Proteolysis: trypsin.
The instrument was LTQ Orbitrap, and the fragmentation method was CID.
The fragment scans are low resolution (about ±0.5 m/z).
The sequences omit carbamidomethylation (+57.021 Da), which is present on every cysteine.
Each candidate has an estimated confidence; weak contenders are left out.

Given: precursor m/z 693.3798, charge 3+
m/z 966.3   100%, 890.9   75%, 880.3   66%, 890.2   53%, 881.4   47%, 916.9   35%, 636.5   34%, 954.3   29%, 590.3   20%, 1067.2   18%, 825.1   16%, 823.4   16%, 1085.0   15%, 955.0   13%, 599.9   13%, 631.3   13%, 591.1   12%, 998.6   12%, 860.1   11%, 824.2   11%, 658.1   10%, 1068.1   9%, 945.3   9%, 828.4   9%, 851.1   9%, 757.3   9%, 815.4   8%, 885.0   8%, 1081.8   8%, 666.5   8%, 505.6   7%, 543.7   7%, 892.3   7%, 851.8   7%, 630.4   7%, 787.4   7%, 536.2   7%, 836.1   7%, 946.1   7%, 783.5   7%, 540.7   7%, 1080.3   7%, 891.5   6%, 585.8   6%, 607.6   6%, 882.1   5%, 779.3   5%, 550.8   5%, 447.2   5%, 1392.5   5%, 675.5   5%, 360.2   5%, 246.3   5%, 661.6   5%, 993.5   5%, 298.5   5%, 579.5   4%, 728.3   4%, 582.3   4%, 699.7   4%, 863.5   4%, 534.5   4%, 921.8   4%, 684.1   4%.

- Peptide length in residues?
  20 residues in total.

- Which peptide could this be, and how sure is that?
  GIQPDFVAGLSLGEYTALVK (prob. 0.99)

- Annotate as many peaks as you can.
  m/z 246.3: y2
m/z 823.4: y7
m/z 880.3: y8
m/z 993.5: y9
m/z 540.7: y10(2+)
m/z 661.6: y13(2+)
m/z 890.9: y17(2+)
m/z 954.3: y18(2+)
m/z 658.1: b6
m/z 757.3: b7
m/z 828.4: b8
m/z 998.6: b10
m/z 599.9: b12(2+)
m/z 825.1: b16(2+)
m/z 860.1: b17(2+)
m/z 916.9: b18(2+)
m/z 966.3: b19(2+)
m/z 881.4: y8+i

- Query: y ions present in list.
  y2, y7, y8, y9, y10, y13, y17 and y18.

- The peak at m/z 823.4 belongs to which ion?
  That's y7 at m/z 823.4, in other words the last 7 residues (EYTALVK), charge 1+.

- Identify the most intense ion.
  m/z 966.3, ion b19(2+), the first 19 residues (GIQPDFVAGLSLGEYTALV), charge 2+.

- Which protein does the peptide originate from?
  Malonyl CoA-acyl carrier protein transacylase (C8U37_10976, A0A2T5IKG3), residues 79 to 98.